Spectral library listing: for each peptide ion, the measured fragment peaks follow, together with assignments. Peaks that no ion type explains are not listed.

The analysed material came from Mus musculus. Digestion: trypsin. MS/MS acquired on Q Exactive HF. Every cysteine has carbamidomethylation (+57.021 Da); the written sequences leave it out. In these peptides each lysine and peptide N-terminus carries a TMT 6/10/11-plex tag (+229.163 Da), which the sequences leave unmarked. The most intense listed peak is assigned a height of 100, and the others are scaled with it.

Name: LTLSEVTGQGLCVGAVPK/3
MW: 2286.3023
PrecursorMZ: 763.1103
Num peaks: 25
101.072 5 imm Q
133.043 8 imm C(cam)
159.077 5 internal-TG
186.088 7 internal-GQ
228.135 4 internal-VGA
230.171 82 intact tag
315.260 10 a1
317.128 5 internal-CVG
343.255 18 b1
376.276 35 y1
444.302 9 b2
473.329 100 y2
557.387 11 b3
572.399 8 y3
644.420 9 b4
700.458 14 y5
745.469 6 a5
755.451 7 b5-H2O
773.463 40 b5
872.531 26 b6
955.570 4 b7-H2O
973.579 10 b7
1030.602 5 b8
1158.661 4 b9
1215.681 7 b10
Assignment confidence: very strong, 99%